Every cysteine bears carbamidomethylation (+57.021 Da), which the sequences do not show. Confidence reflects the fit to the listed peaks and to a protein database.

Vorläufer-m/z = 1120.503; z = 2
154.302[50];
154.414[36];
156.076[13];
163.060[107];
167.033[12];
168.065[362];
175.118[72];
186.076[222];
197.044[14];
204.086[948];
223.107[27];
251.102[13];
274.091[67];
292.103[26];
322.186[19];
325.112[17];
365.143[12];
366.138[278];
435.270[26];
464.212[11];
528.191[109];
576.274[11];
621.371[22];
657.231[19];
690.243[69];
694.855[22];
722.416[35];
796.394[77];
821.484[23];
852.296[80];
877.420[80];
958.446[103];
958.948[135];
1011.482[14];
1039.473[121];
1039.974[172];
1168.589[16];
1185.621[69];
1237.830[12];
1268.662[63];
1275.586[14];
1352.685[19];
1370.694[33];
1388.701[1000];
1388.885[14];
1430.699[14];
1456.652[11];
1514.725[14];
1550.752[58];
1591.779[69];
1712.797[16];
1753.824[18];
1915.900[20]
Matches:
* SYNVTSVLFR plus an N-glycan near 1054 Da; its composition is open - 0.90
Precursor neutral mass: 2238.991 Da
Matched peaks: 168.07 is oxonium HexNAc-2H2O | 175.12 is y1 | 186.08 is oxonium HexNAc-H2O | 204.09 is oxonium HexNAc | 223.11 is a2 | 251.10 is b2 | 322.19 is y2 | 365.14 is b3 | 366.14 is oxonium HexHexNAc | 435.27 is y3 | 464.21 is b4 | 528.19 is oxonium Hex2HexNAc | 621.37 is y5 | 694.86 is Y1^2 | 722.42 is y6 | 796.39 is Y2^2 | 821.48 is y7 | 877.42 is Y3^2 | 958.45 is Y4^2 | 958.95 is Y4^2 M+1 | 1039.47 is Y5^2 | 1039.97 is Y5^2 M+1 | 1185.62 is Y0 | 1388.70 is Y1 | 1591.78 is Y2 | 1753.82 is Y3

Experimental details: The sample was digested using trypsin. Fragmentation | HCD.